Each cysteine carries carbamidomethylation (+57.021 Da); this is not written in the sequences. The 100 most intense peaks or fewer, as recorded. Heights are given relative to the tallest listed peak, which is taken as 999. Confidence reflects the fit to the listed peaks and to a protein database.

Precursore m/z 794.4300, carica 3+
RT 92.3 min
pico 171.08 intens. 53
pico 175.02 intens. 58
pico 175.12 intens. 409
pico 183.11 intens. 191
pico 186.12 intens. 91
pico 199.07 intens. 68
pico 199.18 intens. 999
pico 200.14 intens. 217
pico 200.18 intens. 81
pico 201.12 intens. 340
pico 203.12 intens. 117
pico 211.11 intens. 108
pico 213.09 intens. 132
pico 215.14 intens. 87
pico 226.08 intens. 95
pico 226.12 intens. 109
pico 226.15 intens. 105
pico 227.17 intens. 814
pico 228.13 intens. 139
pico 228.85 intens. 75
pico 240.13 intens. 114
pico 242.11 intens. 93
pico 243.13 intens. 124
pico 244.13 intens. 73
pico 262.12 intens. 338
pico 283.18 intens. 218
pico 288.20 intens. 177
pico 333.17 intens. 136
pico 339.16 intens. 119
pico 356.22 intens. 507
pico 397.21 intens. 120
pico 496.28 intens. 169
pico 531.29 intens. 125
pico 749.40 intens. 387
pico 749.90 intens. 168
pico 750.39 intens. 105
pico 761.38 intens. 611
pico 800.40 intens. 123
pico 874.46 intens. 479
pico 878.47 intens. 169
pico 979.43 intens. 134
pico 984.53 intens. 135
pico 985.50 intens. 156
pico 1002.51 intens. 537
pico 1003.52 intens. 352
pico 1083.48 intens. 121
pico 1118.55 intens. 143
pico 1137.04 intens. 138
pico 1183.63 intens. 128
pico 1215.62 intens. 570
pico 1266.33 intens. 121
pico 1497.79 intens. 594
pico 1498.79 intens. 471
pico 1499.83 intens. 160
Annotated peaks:
mz,ion
175.12,y_1
288.20,y_2
531.29,y_4
761.38,y_6
874.46,y_7
1002.51,y_8
1215.62,y_10
1497.79,y_13
749.40,y_13++
227.17,b_2
356.22,b_3
985.50,y_8-NH3
199.18,a_2
186.12,int GK
200.14,int VQ-CO
215.14,int LT
228.13,int VQ
243.13,int LE
283.18,int PGK
496.28,int PGKNV
200.18,a_2 13C
749.90,y_13++ 13C
1003.52,y_8 13C
1498.79,y_13 13C
Shortlist:
1. LLEVQ(+0.98)GSRPGKNVQLTENEIR, 50%
2. LLEVQGSR(+0.98)PGKNVQLTENEIR, 25%
3. LLEVQGSRPGKNVQLTENEIR picked at isotope +1, 25%
Species: Homo sapiens

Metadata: Sample species: Homo sapiens. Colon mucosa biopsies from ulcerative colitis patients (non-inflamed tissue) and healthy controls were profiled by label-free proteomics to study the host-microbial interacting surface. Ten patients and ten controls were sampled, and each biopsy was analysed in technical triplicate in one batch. Sample conditions: material: colon mucosa biopsy (sigmoid); clinical group: ulcerative colitis (non-inflamed tissue); method: nanoLC C18, Q Exactive Plus, positive DDA, label-free. The protease here was trypsin. Precursors were fragmented using HCD.